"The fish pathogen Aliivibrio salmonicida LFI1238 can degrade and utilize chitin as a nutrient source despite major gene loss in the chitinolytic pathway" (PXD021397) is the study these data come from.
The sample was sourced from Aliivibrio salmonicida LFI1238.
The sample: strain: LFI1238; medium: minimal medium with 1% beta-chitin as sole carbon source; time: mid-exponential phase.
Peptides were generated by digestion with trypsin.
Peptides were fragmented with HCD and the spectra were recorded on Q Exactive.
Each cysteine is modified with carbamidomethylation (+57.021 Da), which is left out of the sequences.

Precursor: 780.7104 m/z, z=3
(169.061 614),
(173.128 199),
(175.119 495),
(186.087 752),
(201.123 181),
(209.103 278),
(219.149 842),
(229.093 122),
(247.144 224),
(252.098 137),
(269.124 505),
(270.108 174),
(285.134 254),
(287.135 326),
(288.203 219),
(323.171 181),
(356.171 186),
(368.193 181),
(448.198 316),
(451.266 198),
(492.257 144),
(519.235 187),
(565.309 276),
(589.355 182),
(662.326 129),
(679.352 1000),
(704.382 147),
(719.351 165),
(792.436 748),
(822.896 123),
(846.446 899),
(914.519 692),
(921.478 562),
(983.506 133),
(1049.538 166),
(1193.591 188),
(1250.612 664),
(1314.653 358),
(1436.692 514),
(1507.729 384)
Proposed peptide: GQTVYFHAWGGSQEINNYLR
Confidence in the match: high
Mods: none | Chemical formula: C106H150N30O31 | Monoisotopic mass: 2339.1083 Da | Mass error: +0.4 ppm | Intensity explained: 71% | Bonds covered: 15 of 19 | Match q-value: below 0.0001 | From protein: Exported protein (VSAL_II0361, B6EQY5) | Protein positions: 32-51 | Measured neutral mass: 2339.109 Da | Residues whose order the peaks leave open: G1-Q2, V4-F6, G11-S12
Ions assigned:
- y5, 679.352
- b2, 186.087
- y6, 792.436
- y11, 1250.612
- b2-NH3, 169.061
- y7, 921.478
- y12, 1436.692
- b3-H2O, 269.124
- y1, 175.119
- y13, 1507.729
- b3, 287.135
- int YFH, 448.198
- int HA, 209.103
- y4, 565.309
- int FH, 285.134
- y2, 288.203
- int TV-CO, 173.128
- y3, 451.266
- y10, 1193.591
- int YFHA, 519.235
- int FHA, 356.171
- b4-H2O, 368.193
- int TV, 201.123
- b3-NH3, 270.108
- y8, 1049.538
- y5-NH3, 662.326
- y14^2, 822.896
- int NN, 229.093
Further peaks fit a co-eluting peptide: FVGDNNPLDTELVK/2 at m/z 780.90, with b2 247.144, y5 589.355, y6 704.382, y8 914.519, y12 1314.653